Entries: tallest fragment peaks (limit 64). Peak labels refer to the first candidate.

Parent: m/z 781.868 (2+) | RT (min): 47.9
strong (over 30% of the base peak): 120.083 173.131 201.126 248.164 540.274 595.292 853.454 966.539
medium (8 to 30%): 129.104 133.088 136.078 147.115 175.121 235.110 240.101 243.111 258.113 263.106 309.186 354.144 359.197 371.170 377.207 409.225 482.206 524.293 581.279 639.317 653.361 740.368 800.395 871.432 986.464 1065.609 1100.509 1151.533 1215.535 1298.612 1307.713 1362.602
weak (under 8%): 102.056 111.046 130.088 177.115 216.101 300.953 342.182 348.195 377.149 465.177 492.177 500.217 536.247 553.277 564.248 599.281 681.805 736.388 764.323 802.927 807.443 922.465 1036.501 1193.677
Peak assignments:
m/z 147.115: y1
m/z 248.164: y2
m/z 377.207: y3
m/z 540.274: y4
m/z 653.361: y5
m/z 800.395: y6
m/z 871.432: y7
m/z 986.464: y8
m/z 1100.509: y9
m/z 1215.535: y10
m/z 1362.602: y11
m/z 681.805: y11^2+
m/z 201.126: b2
m/z 348.195: b3
m/z 129.104: y1-H2O
m/z 130.088: y1-NH3
m/z 359.197: y3-H2O
m/z 922.465: y8-CH4SO
m/z 1036.501: y9-CH4SO
m/z 1151.533: y10-CH4SO
m/z 1298.612: y11-CH4SO
m/z 173.131: a2
m/z 235.110: internal FD-CO
m/z 263.106: internal FD
m/z 377.149: internal FDN
m/z 492.177: internal FDND
m/z 102.056: immonium E
m/z 120.083: immonium F
m/z 136.078: immonium Y
Rank 1: SLFDNDAM(+15.99)IYETK [very strong]
Modified residues: oxidation on M8
Monoisotopic mass: 1561.6970 Da
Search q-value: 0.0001
Observed mass: 1561.721 Da
Order taken from the database: S1-L2

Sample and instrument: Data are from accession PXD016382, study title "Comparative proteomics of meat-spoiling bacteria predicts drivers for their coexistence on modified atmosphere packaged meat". Recorded for this sample: material: bacterial cells; medium: meat simulation medium; time: exponential growth phase. Protease used: trypsin. Peptides were fragmented with HCD and the spectra were recorded on Q Exactive HF-X.